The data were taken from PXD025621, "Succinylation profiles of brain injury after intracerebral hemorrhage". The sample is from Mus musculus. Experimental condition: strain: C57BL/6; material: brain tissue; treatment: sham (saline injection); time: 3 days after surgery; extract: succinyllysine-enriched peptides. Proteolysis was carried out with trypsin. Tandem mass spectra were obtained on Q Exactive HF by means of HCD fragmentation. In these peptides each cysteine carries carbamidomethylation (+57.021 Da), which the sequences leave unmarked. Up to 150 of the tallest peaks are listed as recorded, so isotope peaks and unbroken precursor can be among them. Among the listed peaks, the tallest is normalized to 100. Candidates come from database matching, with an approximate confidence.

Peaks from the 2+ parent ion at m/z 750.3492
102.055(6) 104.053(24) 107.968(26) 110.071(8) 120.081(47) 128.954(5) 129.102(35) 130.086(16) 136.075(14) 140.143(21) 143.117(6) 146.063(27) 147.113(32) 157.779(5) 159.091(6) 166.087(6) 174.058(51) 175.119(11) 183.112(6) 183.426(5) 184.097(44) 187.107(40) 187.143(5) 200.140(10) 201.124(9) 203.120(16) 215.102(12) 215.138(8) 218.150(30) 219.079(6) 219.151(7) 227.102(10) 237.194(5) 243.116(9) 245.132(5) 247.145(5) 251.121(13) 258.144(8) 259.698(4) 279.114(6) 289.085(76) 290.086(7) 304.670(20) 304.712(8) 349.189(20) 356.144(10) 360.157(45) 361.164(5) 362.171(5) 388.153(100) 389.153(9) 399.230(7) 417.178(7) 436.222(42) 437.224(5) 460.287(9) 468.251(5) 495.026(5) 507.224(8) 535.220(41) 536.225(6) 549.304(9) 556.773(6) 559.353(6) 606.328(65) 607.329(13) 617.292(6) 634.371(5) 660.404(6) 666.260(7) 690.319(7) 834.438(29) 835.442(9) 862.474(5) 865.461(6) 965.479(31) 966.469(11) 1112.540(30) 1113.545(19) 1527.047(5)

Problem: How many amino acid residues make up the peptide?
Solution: Number of residues: 12.

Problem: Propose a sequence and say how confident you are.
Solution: [+42.0106]-MDVFMK[+100.0160]GLSMAK - 99%

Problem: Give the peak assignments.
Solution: 104.053 [imm M]; 120.081 [imm F]; 129.102 [y1-H2O+]; 130.086 [y1-NH3+]; 146.063 [a1+]; 147.113 [y1+]; 174.058 [b1+]; 187.107 [int(DV-CO)]; 200.140 [y2-H2O+]; 201.124 [y2-NH3+]; 215.102 [int(DV)]; 218.150 [y2+]; 219.079 [int(SM)]; 219.151 [int(VF-CO)]; 247.145 [int(VF)]; 251.121 [int(FM-CO)]; 258.144 [int(GLS)]; 279.114 [int(FM)]; 289.085 [b2+]; 290.086 [b2+ isotope]; 349.189 [y3+]; 360.157 [a3+]; 361.164 [a3+ isotope]; 362.171 [int(DVF)]; 388.153 [b3+]; 389.153 [b3+ isotope]; 417.178 [int(MK[+100.0160]G)]; 436.222 [y4+]; 437.224 [y4+ isotope]; 507.224 [a4+]; 535.220 [b4+]; 536.225 [b4+ isotope]; 549.304 [y5+]; 556.773 [y9++]; 606.328 [y6+]; 607.329 [y6+ isotope]; 666.260 [b5+]; 834.438 [y7+]; 835.442 [y7+ isotope]; 965.479 [y8+]; 1112.540 [y9+]; 1113.545 [y9+ isotope]

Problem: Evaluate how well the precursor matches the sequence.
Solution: Theoretical m/z 750.3508; mass error -2.1 ppm.

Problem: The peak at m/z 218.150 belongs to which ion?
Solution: m/z 218.150 is identified as y2+, representing the last 2 residues (AK), charge 1+.

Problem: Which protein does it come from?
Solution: Beta-synuclein (Sncb, Q91ZZ3), residues 1 to 12.

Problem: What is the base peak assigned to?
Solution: It is b3+ at m/z 388.153: the first 3 residues (MDV), charge 1+.